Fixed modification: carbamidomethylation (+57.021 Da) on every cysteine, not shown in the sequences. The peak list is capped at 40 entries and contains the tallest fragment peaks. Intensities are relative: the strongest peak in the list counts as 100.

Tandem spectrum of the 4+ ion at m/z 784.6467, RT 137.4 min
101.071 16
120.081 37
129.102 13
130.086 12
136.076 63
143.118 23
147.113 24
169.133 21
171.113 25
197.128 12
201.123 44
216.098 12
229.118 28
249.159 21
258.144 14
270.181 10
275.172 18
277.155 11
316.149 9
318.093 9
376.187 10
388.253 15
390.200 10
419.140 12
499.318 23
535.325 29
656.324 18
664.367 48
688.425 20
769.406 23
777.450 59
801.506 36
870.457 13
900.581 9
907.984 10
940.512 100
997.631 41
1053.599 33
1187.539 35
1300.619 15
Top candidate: DIFSQYGNTVQEHFAEGSQPVLSDLLLK, probability 0.90
Molecular formula: C141H215N35O46
Theoretical neutral mass: 3134.5560 Da
Matched intensity: 39%
Species: Mus musculus
Explained peaks: 147.11 y1 | 688.43 y6 | 801.51 y7 | 900.58 y8 | 997.63 y9 | 499.32 y9^2 | 229.12 b2 | 376.19 b3 | 129.10 y1-H2O | 130.09 y1-NH3 | 201.12 a2 | 316.15 LSD internal | 101.07 Imm-Q | 120.08 Imm-F | 136.08 Imm-Y
Probable second peptide in the scan: AVVGEEALTSDDLLYLEFLQK (3+, m/z 785.08): 171.11 b2 | 270.18 b3 | 275.17 y2 | 388.25 y3 | 535.33 y4 | 656.32 b7 | 664.37 y5 | 769.41 b8 | 777.45 y6 | 870.46 b9 | 940.51 y7 | 1053.60 y8 | 1187.54 b12 | 1300.62 b13

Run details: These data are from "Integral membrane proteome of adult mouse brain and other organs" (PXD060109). Source species: Mus musculus. The sample: genotype: wild type; material: kidney; extract: integral membrane fraction (carbonate-extracted); time: adult. Protein cleavage by trypsin.